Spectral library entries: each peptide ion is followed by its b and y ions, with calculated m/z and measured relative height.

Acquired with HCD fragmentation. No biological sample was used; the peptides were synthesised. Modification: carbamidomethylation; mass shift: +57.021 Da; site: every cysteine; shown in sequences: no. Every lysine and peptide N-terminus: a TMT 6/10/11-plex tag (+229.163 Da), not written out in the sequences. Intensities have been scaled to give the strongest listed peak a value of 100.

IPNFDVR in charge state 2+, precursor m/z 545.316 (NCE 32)
175.119	9	y1
274.187	100	y2
343.254	30	b1
554.350	3	b3
701.418	1	b4
747.378	17	y6
816.445	44	b5
915.514	2	b6

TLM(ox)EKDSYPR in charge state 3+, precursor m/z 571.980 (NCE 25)
175.119	3	y1
272.172	3	y2
331.218	1	b1
435.235	1	y3
497.780	9	y6^2
522.267	59	y4
539.323	3	b5^2
596.836	100	b6^2
637.294	1	y5
640.352	5	b7^2
692.361	2	y9^2
720.380	3	b4
721.884	18	b8^2
770.410	5	b9^2

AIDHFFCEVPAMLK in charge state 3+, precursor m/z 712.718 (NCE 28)
333.692	7	b4^2
376.276	10	y1
394.749	21	y5^2
407.226	16	b5^2
444.283	2	y6^2
480.761	13	b6^2
489.360	9	y2
529.318	4	b3
560.776	16	b7^2
620.400	10	y3
625.297	88	b8^2
666.377	8	b4
674.831	58	b9^2
691.437	8	y4
723.358	2	b10^2
758.876	3	b11^2
788.490	100	y5
813.446	6	b5
824.397	1	b12^2
887.559	5	y6
960.514	4	b6
1016.601	3	y7
1176.632	3	y8
1249.587	3	b8
1323.700	2	y9
1348.656	8	b9

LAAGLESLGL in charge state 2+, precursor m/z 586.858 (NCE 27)
132.102	9	y1
189.123	29	y2
302.207	15	y3
343.254	2	b1
389.239	7	y4
414.291	4	b2
485.328	8	b3
518.282	2	y5
542.350	34	b4
655.434	51	b5
784.477	55	b6
871.509	100	b7
984.593	14	b8
1041.614	35	b9

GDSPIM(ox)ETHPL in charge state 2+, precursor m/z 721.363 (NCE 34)
229.155	100	y2
287.192	2	b1
366.214	17	y3
402.219	27	b2
467.261	6	y4
489.251	20	b3
586.303	3	b4
596.304	2	y5
607.290	32	b9^2
655.816	2	b10^2
699.387	48	b5
743.339	1	y6
846.423	11	b6
953.476	1	y8
975.465	18	b7
1040.508	2	y9
1076.513	29	b8
1213.572	10	b9